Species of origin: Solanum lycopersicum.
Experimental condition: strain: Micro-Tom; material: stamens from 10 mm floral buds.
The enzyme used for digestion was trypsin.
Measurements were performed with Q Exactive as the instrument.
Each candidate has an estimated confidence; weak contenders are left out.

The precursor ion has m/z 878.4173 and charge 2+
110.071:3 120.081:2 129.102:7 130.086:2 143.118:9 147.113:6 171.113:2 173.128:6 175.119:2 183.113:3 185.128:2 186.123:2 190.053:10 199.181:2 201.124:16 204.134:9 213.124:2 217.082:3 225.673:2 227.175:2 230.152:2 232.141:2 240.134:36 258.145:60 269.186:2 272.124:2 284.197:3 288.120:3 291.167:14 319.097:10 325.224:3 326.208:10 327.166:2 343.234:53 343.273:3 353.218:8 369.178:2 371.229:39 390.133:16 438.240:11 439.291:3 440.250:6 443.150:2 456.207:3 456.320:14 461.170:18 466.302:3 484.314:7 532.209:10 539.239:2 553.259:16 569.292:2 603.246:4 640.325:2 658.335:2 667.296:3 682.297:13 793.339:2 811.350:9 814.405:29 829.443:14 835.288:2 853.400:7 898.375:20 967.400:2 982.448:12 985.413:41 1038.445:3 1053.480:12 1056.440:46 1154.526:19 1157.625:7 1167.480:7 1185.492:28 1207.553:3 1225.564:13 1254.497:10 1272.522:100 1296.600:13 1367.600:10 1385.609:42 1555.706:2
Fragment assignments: 147.113 y1 +K; 204.134 y2 +G; 291.167 y3 +S; 438.240 y4 +F; 553.259 y5 +D; 682.297 y6 +E; 811.350 y7 +E; 898.375 y8 +S; 985.413 y9 +S; 1056.440 y10 +A; 1185.492 y11 +E; 1272.522 y12 +S; 1385.609 y13 +L; 1555.706 y15 +GL; 201.124 b2 +LS; 258.145 b3 +G; 371.229 b4 +L; 484.314 b5 +L; 129.102 y1-H2O; 130.086 y1-NH3; 186.123 y2-H2O; 793.339 y7-H2O; 967.400 y9-H2O; 1038.445 y10-H2O; 1167.480 y11-H2O; 1254.497 y12-H2O; 1367.600 y13-H2O; 183.113 b2-H2O; 240.134 b3-H2O; 353.218 b4-H2O; 466.302 b5-H2O; 173.128 a2; 230.152 a3; 343.234 a4; 456.320 a5; 143.118 internal-GL-CO; 171.113 internal-GL; 199.181 internal-LL-CO; 217.082 internal-SE; 227.175 internal-LL; 284.197 internal-GLL; 288.120 internal-SEA; 120.081 imm F
Interpretation: LSGLLSEASSEEDFSGK (confidence 99%)
Modified residues: none; Calculated mass: 1754.8210 Da; Precursor error: -0.6 ppm; Bond coverage: 15 of 16; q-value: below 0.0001; Protein match: Neutral leucine aminopeptidase, chloroplastic (LapN, Q42876); Residues: 113-129; Organism: Solanum lycopersicum